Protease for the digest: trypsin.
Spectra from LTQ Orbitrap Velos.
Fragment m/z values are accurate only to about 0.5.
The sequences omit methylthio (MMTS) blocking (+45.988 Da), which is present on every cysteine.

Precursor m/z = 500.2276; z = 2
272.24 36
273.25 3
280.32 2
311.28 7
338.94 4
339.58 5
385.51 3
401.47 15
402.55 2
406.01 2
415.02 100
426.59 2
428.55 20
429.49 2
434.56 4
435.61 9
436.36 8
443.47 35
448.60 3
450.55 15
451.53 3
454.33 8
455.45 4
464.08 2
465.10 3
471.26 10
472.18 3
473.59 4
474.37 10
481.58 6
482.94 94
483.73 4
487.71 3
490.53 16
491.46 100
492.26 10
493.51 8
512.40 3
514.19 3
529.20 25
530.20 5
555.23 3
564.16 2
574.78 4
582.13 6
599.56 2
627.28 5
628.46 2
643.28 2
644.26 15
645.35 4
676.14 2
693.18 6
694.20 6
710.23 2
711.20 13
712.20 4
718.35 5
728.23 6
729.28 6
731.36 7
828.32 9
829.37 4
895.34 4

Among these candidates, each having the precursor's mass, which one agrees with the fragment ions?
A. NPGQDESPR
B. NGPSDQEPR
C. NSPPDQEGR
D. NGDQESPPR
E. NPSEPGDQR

The peptide is NGPSDQEPR (B).

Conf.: almost certain, 99%
Ion assignments:
272.24,y2
401.47,y3
402.55,y3 iso1
415.02,y7 2+
443.47,y8 2+
471.26,b5
472.18,b5 iso1
491.46,precursor-H2O 2+
529.20,y4
530.20,y4 iso1
582.13,b6-NH3
627.28,y5-NH3
628.46,y5-NH3 iso1
644.26,y5
645.35,y5 iso1
710.23,b7-H2O
711.20,b7-NH3
712.20,b7-NH3 iso1
728.23,b7
731.36,y6
828.32,y7
829.37,y7 iso1